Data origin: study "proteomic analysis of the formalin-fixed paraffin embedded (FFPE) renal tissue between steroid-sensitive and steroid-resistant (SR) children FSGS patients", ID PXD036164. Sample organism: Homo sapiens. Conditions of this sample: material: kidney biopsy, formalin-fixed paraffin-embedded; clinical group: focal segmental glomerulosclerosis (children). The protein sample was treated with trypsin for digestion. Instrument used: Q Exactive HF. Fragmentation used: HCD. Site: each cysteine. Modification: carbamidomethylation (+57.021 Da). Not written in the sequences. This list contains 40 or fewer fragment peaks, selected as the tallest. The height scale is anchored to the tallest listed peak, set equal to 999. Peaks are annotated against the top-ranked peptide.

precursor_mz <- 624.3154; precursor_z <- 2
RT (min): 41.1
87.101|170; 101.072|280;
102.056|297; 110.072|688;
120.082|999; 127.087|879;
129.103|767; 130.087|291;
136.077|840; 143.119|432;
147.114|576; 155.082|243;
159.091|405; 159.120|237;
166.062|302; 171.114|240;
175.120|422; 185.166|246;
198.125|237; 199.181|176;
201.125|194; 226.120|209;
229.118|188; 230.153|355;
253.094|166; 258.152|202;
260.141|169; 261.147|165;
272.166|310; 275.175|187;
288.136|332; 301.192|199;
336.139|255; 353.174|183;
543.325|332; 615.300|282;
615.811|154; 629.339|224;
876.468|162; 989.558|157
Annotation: no assignments
Interpretation: not identified